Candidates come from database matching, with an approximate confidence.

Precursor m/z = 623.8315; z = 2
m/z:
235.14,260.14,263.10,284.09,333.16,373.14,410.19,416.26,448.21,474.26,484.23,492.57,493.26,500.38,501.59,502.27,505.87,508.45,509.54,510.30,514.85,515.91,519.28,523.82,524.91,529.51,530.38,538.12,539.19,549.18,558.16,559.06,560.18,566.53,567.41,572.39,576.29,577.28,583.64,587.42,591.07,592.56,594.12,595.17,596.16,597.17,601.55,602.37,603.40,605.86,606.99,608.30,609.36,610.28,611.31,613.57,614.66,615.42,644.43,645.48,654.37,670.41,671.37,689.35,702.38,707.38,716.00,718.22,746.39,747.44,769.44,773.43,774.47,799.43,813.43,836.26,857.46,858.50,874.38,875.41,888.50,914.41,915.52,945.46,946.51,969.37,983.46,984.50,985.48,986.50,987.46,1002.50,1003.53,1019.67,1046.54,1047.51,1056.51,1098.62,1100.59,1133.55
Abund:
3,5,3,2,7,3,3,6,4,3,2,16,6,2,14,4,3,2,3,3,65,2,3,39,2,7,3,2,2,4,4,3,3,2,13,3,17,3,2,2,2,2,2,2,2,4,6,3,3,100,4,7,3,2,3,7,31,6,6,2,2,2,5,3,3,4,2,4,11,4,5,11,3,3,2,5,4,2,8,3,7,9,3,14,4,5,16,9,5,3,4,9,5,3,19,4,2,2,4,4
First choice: LSTGDEDLGVIK
Chance of being right: 99%
Mods: none; Theoretical neutral mass: 1245.6452 Da; Matched intensity: 37%; Cleavages seen: 9 of 11; Stretches of unproven order: G4-D5, G9-V10
Peak annotations: [(260.14, "y2"), (284.09, "b3-H2O"), (416.26, "y4"), (474.26, "b5"), (514.85, "y10-H2O++"), (523.82, "y10++"), (529.51, "y5"), (530.38, "y5 iso1"), (567.41, "y11++"), (614.66, "prec-H2O++"), (644.43, "y6"), (645.48, "y6 iso1"), (718.22, "b7"), (773.43, "y7"), (774.47, "y7 iso1"), (813.43, "b8-H2O"), (945.46, "y9"), (946.51, "y9 iso1"), (987.46, "b10"), (1046.54, "y10"), (1047.51, "y10 iso1"), (1100.59, "b11"), (1133.55, "y11")]

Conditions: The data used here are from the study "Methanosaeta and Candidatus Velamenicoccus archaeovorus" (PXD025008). The digesting enzyme was trypsin. Instrument: LTQ Orbitrap Velos (fragmentation by CID). Fragments were measured at unit resolution, so match them within 0.5 m/z.